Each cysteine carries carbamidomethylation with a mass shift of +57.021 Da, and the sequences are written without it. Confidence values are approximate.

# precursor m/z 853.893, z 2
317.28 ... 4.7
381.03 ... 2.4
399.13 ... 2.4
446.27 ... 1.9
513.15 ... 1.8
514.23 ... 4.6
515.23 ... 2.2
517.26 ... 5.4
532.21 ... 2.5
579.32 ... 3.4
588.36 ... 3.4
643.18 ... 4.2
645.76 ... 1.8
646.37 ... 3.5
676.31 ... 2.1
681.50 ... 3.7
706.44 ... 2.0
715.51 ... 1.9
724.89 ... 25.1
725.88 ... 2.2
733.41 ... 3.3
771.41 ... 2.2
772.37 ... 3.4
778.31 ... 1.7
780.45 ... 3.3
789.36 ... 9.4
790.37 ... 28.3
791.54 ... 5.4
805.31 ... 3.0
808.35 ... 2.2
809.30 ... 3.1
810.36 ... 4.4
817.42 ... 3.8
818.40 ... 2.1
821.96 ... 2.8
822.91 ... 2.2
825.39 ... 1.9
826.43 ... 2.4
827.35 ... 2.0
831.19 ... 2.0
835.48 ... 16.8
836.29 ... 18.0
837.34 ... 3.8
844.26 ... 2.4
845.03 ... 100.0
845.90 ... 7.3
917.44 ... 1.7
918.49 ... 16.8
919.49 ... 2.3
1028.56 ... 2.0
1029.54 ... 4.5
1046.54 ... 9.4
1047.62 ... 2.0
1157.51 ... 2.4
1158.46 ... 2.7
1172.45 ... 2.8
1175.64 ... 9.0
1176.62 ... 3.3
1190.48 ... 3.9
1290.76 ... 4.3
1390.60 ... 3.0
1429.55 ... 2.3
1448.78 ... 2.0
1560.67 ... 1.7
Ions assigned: 317.28 is y3 +GLK | 446.27 is y4 +E | 517.26 is y5 +A | 646.37 is y6 +E | 733.41 is y7 +S | 790.37 is y8 +G | 918.49 is y9 +K | 1046.54 is y10 +Q | 1175.64 is y11 +E | 588.36 is y11^2+ | 1290.76 is y12 +D | 681.50 is y13^2+ +A | 1448.78 is y14 +S | 724.89 is y14^2+ | 532.21 is b5 | 789.36 is b7 +EQ | 917.44 is b8 +K | 1190.48 is b11 +GSE | 1390.60 is b13 +AE | 1028.56 is y10-18 | 1029.54 is y10-17 | 1157.51 is y11-18 | 399.13 is b4-18 | 514.23 is b5-18 | 643.18 is b6-18 | 771.41 is b7-18 | 1172.45 is b11-18 | 1429.55 is b14-18 | 845.03 is parent-18^2+ | 791.54 is y8 13C | 919.49 is y9 13C | 1047.62 is y10 13C | 1176.62 is y11 13C
Peptide matches: {"EESADEQKGSEAEGLK": "99%"}
Modifications: none
Molecular formula: C68H111N19O32
Theoretical neutral mass: 1705.7643 Da
Matched intensity: 71%
Stretches of unproven order: G14-K16

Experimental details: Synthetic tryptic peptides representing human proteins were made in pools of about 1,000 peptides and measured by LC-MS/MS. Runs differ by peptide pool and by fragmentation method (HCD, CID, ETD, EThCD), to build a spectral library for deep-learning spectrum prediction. Recorded for this sample: run type: standard; material: synthetic tryptic peptide pool. Fragmentation was carried out by CID, with Orbitrap Fusion ETD as the instrument. Fragments were measured at unit resolution, so match them within 0.5 m/z. The sample consists of synthetic peptides.